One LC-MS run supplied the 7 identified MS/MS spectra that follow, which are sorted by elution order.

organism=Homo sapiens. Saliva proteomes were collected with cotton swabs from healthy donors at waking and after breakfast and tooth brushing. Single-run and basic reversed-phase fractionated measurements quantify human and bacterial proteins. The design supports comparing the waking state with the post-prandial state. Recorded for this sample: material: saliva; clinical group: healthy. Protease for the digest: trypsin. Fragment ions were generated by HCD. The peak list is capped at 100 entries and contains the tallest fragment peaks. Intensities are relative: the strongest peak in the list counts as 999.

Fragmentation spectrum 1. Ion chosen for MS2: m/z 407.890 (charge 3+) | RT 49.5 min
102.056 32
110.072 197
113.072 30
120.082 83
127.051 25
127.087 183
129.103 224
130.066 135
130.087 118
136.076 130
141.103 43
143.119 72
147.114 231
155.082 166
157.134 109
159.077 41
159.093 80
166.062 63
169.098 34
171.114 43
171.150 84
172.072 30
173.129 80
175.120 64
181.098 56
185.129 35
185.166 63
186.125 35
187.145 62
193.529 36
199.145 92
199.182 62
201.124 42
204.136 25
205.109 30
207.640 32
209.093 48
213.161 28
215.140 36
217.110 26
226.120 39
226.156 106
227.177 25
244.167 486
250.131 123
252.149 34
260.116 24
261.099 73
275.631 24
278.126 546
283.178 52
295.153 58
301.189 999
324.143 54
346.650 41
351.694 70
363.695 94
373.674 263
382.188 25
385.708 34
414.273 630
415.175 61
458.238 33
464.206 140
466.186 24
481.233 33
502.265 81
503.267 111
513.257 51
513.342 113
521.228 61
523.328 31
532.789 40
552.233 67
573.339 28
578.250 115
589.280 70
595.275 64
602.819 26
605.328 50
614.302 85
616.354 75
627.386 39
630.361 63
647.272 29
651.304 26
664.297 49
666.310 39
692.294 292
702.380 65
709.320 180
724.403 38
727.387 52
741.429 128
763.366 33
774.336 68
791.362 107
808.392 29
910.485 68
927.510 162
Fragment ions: 110.07 is Imm-H; 127.09 is int. GP-CO; 129.10 is y1-H2O+; 130.09 is y1-NH3+; 143.12 is int. LG-CO; 147.11 is y1+; 155.08 is int. GP; 159.09 is Imm-W; 171.11 is int. LG; 172.07 is int. GN; 185.17 is int. VL-CO; 207.64 is y4++; 213.16 is int. VL; 226.16 is y2-H2O+; 244.17 is y2+; 278.13 is b2-NH3+; 283.18 is y3-H2O+; 295.15 is b2+; 301.19 is y3+; 346.65 is b6-NH3++; 414.27 is y4+; 415.18 is int. WGGN; 464.21 is b3-NH3+; 481.23 is b3+; 513.34 is y5+; 521.23 is b4-NH3+; 532.79 is y10++; 578.25 is b5-NH3+; 595.28 is b5+; 627.39 is y6+; 692.29 is b6-NH3+; 709.32 is b6+; 724.40 is y8-NH3+; 741.43 is y8+; 791.36 is b7-NH3+; 808.39 is b7+; 910.49 is y9-NH3+; 927.51 is y9+
Peptide call: R[Deamidated]HWGGNVLGPK
Confidence in the match: near certain, 99%
Mods: citrullination on R1

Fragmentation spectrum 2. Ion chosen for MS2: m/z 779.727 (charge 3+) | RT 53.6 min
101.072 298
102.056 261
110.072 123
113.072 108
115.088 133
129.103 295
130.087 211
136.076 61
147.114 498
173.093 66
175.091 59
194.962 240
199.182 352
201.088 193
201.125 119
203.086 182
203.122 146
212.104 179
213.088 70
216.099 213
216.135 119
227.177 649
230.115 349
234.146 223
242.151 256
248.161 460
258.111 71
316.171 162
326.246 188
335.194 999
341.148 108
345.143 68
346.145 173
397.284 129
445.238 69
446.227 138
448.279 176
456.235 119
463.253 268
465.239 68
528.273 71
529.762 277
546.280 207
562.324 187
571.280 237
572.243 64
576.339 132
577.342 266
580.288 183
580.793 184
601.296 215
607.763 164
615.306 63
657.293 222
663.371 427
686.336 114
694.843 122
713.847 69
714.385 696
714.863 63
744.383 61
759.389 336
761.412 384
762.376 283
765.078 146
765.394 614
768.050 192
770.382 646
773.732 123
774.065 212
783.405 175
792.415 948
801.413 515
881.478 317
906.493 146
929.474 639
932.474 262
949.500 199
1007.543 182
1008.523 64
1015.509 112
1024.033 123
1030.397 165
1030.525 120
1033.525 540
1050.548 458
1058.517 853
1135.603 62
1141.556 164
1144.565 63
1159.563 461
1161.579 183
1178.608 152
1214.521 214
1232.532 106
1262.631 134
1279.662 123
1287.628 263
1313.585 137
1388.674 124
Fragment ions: 101.07 is Imm-Q; 102.06 is Imm-E; 129.10 is y1-H2O+; 130.09 is y1-NH3+; 147.11 is y1+; 201.13 is int. LS; 212.10 is int. TQ-H2O; 216.10 is int. SQ; 230.12 is int. TQ; 248.16 is y2+; 258.11 is int. QE; 335.19 is y3+; 345.14 is int. SQE; 448.28 is y4+; 456.24 is b8-H2O++; 465.24 is b8++; 529.76 is b9++; 562.32 is y5+; 571.28 is b10-H2O++; 580.29 is b10++; 580.79 is b10++ 13C; 601.30 is b5+; 663.37 is y6+; 694.84 is b12++; 714.39 is b6+; 783.41 is b7-H2O+; 792.42 is y7+; 801.41 is b7+; 929.47 is b8+; 932.47 is y8-NH3+; 949.50 is y8+; 1030.53 is a9+; 1033.53 is y9-NH3+; 1050.55 is y9+; 1058.52 is b9+; 1141.56 is b10-H2O+; 1159.56 is b10+; 1161.58 is y10-NH3+; 1178.61 is y10+; 1262.63 is y11-NH3+; 1279.66 is y11+; 1287.63 is b11+; 1388.67 is b12+
Peptide call: VSREELSQETQTR[Deamidated]ETNLSTK
Confidence in the match: near certain, 99%
Mods: citrullination on R13

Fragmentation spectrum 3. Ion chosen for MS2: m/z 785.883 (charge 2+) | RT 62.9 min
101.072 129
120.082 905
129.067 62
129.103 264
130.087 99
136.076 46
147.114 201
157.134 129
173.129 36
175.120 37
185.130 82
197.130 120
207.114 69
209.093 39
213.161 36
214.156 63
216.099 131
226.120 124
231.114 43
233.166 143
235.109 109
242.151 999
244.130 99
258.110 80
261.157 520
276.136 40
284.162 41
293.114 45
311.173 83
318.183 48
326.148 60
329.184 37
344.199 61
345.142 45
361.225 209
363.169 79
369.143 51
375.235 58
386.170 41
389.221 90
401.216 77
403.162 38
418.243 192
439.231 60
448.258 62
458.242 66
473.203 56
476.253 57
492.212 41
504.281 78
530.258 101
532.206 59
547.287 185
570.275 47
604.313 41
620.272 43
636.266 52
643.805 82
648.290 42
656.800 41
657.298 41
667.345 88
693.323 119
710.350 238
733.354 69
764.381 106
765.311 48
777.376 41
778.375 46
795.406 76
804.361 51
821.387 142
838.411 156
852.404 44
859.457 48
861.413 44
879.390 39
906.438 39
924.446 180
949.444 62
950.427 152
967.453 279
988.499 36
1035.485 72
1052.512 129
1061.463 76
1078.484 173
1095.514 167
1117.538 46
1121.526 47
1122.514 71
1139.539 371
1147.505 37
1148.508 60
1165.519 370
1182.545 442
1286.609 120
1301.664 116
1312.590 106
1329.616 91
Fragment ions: 101.07 is a2+; 120.08 is Imm-F; 129.07 is b2+; 129.10 is y1-H2O+; 130.09 is y1-NH3+; 136.08 is Imm-Y; 147.11 is y1+; 207.11 is int. FS-CO; 214.16 is a3+; 216.10 is int. SQ; 235.11 is int. FS; 242.15 is b3+; 244.13 is y2-H2O+; 258.11 is int. QE; 293.11 is int. YE; 318.18 is int. GLF; 345.14 is int. SQE; 361.23 is a4+; 363.17 is int. FSQ; 386.17 is int. QEQ; 389.22 is b4+; 401.22 is y3-NH3+; 418.24 is y3+; 448.26 is a5+; 458.24 is b5-H2O+; 473.20 is int. SQEQ; 476.25 is b5+; 492.21 is int. FSQE; 530.26 is y4-NH3+; 547.29 is y4+; 604.31 is b6+; 656.80 is y10-NH3++; 657.30 is y10-NH3++ 13C; 693.32 is y5-NH3+; 710.35 is y5+; 733.35 is b7+; 777.38 is precursor-NH3++; 821.39 is y6-NH3+; 838.41 is y6+; 861.41 is b8+; 949.44 is y7-H2O+; 950.43 is y7-NH3+; 967.45 is y7+; 1078.48 is y8-NH3+; 1095.51 is y8+; 1165.52 is y9-NH3+; 1182.55 is y9+; 1312.59 is y10-NH3+; 1329.62 is y10+
Peptide call: AGLFSQEQYERN[Deamidated]K
Confidence in the match: very likely, 95%
Mods: deamidation on N12

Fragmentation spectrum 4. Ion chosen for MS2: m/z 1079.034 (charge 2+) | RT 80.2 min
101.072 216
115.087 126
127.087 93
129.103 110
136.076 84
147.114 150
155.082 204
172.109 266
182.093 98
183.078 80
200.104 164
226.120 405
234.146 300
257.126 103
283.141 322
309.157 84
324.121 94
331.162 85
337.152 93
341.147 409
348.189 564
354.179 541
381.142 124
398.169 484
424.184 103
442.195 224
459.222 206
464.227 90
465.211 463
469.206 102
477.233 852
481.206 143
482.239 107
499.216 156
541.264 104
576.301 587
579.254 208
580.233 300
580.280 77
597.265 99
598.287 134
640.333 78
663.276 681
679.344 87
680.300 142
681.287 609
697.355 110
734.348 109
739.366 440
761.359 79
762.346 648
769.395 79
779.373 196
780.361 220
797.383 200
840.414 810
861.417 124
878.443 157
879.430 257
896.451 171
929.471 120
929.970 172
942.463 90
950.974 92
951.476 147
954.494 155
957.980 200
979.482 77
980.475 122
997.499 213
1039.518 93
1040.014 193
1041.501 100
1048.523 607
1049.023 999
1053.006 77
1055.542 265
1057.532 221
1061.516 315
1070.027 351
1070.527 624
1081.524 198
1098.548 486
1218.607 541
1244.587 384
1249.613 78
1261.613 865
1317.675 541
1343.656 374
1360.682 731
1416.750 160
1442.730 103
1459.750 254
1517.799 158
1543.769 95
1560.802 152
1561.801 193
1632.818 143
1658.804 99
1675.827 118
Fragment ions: 101.07 is a1+; 127.09 is int. GP-CO; 129.10 is y1-H2O+; 136.08 is Imm-Y; 147.11 is y1+; 155.08 is int. GP; 172.11 is a2+; 182.09 is b2-H2O+; 183.08 is b2-NH3+; 200.10 is b2+; 226.12 is int. PQ; 234.15 is y2+; 257.13 is b3+; 283.14 is int. GPQ; 331.16 is y3-NH3+; 337.15 is b4-NH3+; 341.15 is int. PQD; 348.19 is y3+; 354.18 is b4+; 398.17 is int. GPQD; 442.20 is int. PQDT; 459.22 is y4-H2O+; 464.23 is b5-H2O+; 465.21 is b5-NH3+; 477.23 is y4+; 482.24 is b5+; 541.26 is y9-NH3++; 576.30 is y5+; 579.25 is b6-H2O+; 597.27 is b6+; 640.33 is int. PQDTVV; 680.30 is b7-H2O+; 681.29 is b7-NH3+; 739.37 is y6+; 779.37 is b8-H2O+; 780.36 is b8-NH3+; 797.38 is b8+; 840.41 is y7+; 878.44 is b9-H2O+; 879.43 is b9-NH3+; 896.45 is b9+; 942.46 is y16-NH3++; 950.97 is y16++; 951.48 is y16++ 13C; 979.48 is y17++; 980.48 is y8-NH3+; 997.50 is y8+; 1041.50 is b10-H2O+; 1070.03 is precursor-H2O++; 1070.53 is precursor-NH3++; 1081.52 is y9-NH3+; 1098.55 is y9+; 1244.59 is y10-NH3+; 1261.61 is y10+; 1343.66 is y11-NH3+; 1360.68 is y11+; 1442.73 is y12-NH3+; 1459.75 is y12+; 1543.77 is y13-NH3+; 1560.80 is y13+; 1561.80 is y13+ 13C; 1658.80 is y14-NH3+; 1675.83 is y14+
Peptide call: QAGPQDTVVYTR[Deamidated]TYVENSK
Confidence in the match: near certain, 99%
Mods: citrullination on R12

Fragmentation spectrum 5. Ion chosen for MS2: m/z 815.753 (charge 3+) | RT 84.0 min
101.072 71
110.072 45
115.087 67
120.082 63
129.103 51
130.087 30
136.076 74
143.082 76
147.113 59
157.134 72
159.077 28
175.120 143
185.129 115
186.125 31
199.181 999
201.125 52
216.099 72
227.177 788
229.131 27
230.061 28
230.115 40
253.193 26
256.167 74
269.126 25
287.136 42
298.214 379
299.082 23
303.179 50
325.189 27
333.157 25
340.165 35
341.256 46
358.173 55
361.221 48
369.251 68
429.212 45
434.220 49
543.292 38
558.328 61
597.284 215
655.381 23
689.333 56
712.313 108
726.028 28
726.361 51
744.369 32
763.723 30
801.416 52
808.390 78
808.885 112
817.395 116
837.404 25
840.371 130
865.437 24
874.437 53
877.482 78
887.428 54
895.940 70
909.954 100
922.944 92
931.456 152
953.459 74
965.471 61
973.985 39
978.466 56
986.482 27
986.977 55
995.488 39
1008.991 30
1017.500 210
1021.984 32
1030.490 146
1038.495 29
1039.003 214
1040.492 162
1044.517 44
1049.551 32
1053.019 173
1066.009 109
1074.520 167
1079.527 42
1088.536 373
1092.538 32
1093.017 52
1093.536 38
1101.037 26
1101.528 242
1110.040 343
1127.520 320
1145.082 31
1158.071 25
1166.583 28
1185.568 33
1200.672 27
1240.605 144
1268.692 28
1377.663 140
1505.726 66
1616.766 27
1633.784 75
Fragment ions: 101.07 is Imm-Q; 110.07 is Imm-H; 115.09 is int. AA-CO; 136.08 is Imm-Y; 143.08 is int. AA; 157.13 is int. LA-CO; 159.08 is int. AS; 175.12 is y1+; 185.13 is int. LA; 199.18 is a2+; 201.13 is int. LS; 216.10 is int. SQ; 227.18 is b2+; 229.13 is int. AR[Deamidated]; 230.12 is int. AAS; 256.17 is int. LAA; 269.13 is int. ASQ-H2O; 287.14 is int. ASQ; 298.21 is b3+; 303.18 is y2+; 341.26 is a4+; 358.17 is int. AASQ; 369.25 is b4+; 434.22 is y3+; 597.28 is y4+; 655.38 is b7+; 689.33 is y11++; 712.31 is y5+; 808.39 is y13-H2O++; 808.89 is y13-NH3++; 817.40 is y13++; 840.37 is y6+; 887.43 is y14-NH3++; 895.94 is y14++; 922.94 is y15-NH3++; 931.46 is y15++; 953.46 is y7+; 986.48 is y16-H2O++; 986.98 is y16-NH3++; 995.49 is y16++; 1030.49 is y17-NH3++; 1039.00 is y17++; 1040.49 is y8+; 1066.01 is y18-NH3++; 1074.52 is y18++; 1101.04 is y19-H2O++; 1101.53 is y19-NH3++; 1110.04 is y19++; 1127.52 is y9+; 1158.07 is y20-NH3++; 1166.58 is y20++; 1240.61 is y10+; 1377.66 is y11+; 1505.73 is y12+; 1616.77 is y13-NH3+; 1633.78 is y13+
Peptide call: LLAASQAR[Deamidated]QQHLSSLQDYMQR
Confidence in the match: near certain, 98%
Mods: citrullination on R8

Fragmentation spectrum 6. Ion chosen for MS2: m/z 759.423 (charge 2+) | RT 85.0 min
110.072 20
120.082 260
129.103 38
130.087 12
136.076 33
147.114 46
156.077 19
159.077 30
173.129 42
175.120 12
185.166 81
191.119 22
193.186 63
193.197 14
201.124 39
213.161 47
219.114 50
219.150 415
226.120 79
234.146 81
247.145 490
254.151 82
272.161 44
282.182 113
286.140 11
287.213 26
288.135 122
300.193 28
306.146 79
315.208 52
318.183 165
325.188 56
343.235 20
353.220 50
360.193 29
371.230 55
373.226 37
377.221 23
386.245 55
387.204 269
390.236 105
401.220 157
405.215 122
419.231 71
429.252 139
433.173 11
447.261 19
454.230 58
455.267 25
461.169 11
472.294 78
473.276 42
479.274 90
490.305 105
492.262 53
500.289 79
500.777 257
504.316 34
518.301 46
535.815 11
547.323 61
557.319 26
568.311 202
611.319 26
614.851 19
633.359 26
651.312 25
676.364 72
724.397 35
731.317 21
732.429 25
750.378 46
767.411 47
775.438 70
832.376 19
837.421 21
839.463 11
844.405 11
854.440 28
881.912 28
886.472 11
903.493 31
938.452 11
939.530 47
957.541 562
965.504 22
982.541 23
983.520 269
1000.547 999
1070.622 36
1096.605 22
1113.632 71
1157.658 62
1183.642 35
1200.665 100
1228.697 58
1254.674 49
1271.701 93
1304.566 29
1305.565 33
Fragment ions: 120.08 is Imm-F; 129.10 is y1-H2O+; 130.09 is y1-NH3+; 147.11 is y1+; 159.08 is int. AS; 173.13 is int. SL-CO; 191.12 is int. FA-CO; 201.12 is int. SL; 219.11 is int. FA; 219.15 is a2+; 226.12 is int. PQ; 234.15 is y2+; 247.15 is b2+; 254.15 is int. ASL-H2O; 272.16 is int. ASL; 288.14 is int. FAS-H2O; 306.15 is int. FAS; 318.18 is b3+; 325.19 is int. PQV; 377.22 is a4+; 387.20 is b4-H2O+; 390.24 is y4+; 405.22 is b4+; 419.23 is int. FASL; 454.23 is int. PQVE; 490.31 is a5+; 492.26 is y9-NH3++; 500.29 is b5-H2O+; 500.78 is y9++; 518.30 is b5+; 547.32 is y5+; 557.32 is y10++; 611.32 is int. PQVER[Deamidated]; 676.36 is y6+; 775.44 is y7+; 886.47 is y8-NH3+; 903.49 is y8+; 982.54 is y9-H2O+; 983.52 is y9-NH3+; 1000.55 is y9+; 1096.61 is y10-NH3+; 1113.63 is y10+; 1183.64 is y11-NH3+; 1200.67 is y11+; 1254.67 is y12-NH3+; 1271.70 is y12+
Peptide call: VFASLPQVER[Deamidated]GVSK
Confidence in the match: near certain, 99%
Mods: citrullination on R10

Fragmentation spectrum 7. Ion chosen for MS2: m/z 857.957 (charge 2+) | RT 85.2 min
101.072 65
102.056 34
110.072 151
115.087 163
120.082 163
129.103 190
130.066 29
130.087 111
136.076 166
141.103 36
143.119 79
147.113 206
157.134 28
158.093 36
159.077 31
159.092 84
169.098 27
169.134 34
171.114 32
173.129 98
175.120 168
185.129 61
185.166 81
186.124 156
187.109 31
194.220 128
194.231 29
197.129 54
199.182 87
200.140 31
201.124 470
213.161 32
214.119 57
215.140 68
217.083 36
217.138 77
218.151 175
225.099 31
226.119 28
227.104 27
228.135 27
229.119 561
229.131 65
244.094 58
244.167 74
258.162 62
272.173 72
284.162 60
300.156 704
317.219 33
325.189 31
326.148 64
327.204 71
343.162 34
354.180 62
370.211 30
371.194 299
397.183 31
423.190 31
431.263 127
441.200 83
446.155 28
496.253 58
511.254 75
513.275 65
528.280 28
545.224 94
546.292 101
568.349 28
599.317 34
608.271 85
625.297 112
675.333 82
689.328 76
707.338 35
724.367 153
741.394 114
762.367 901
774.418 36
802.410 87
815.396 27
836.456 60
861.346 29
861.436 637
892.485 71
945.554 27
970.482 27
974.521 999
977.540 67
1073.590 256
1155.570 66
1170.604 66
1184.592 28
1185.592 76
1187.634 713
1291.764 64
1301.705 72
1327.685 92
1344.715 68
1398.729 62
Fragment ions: 102.06 is Imm-E; 129.10 is y1-H2O+; 130.09 is y1-NH3+; 143.12 is int. VA-CO; 147.11 is y1+; 157.13 is int. LA-CO; 169.10 is int. VS-H2O; 171.11 is int. VA; 185.13 is int. LA; 185.17 is int. VL-CO; 186.12 is int. NV-CO; 187.11 is int. VS; 200.14 is y2-H2O+; 201.12 is a2+; 213.16 is int. VL; 214.12 is int. NV; 217.08 is int. SE; 218.15 is y2+; 229.12 is b2+; 229.13 is int. AR[Deamidated]; 300.16 is b3+; 317.22 is y3+; 327.20 is int. NVL; 371.19 is b4+; 431.26 is y4+; 446.16 is int. SEDN; 511.25 is b5-NH3+; 528.28 is b5+; 546.29 is y5+; 625.30 is b6-NH3+; 675.33 is y6+; 724.37 is b7-NH3+; 741.39 is b7+; 762.37 is y7+; 861.44 is y8+; 974.52 is y9+; 1073.59 is y10+; 1170.60 is y11-NH3+; 1187.63 is y11+; 1327.69 is y12-NH3+; 1344.72 is y12+; 1398.73 is y13-NH3+
Peptide call: DLAAR[Deamidated]NVLVSEDNVAK
Confidence in the match: near certain, 99%
Mods: citrullination on R5